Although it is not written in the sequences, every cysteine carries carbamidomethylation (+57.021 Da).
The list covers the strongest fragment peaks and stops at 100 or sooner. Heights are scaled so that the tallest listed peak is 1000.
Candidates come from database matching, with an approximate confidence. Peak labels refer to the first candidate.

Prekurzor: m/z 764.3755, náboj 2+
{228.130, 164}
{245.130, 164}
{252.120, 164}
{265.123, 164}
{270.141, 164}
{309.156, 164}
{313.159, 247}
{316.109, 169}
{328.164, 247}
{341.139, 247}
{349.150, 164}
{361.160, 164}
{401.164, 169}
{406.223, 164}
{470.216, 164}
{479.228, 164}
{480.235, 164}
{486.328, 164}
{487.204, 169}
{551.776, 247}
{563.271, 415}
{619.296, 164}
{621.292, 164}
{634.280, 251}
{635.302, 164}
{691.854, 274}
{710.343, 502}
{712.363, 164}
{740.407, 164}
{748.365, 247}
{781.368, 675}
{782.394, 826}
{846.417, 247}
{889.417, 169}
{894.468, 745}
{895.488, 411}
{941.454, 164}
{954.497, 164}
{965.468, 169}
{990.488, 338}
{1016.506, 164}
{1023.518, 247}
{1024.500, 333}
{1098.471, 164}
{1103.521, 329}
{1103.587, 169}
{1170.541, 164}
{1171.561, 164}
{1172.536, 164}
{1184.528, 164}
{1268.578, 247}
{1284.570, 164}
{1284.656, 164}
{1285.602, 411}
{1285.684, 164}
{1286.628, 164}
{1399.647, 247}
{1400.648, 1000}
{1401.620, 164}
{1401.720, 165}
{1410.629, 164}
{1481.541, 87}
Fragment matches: 563.271 [y5], 710.343 [y6 +F], 894.468 [y8 +LA], 1023.518 [y9 +E], 1399.647 [y12 +DNF], 634.280 [b5], 965.468 [b8 +LAF], 341.139 [b3-NH3]
Putative peptide: KDNFELAFSTAER 0.90
Monoisotopic mass: 1526.7365 Da
Error: -0.0 ppm
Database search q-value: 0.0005

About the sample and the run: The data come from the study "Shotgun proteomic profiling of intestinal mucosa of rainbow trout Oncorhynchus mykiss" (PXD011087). Origin (species): Oncorhynchus mykiss. Experimental condition: material: posterior intestinal mucosa; treatment: mock exposure (sterile tryptic soya broth); time: 3 days post exposure; extract: FASP tryptic digest. The digest was prepared with trypsin. The experiment used TripleTOF 5600 as its mass spectrometer.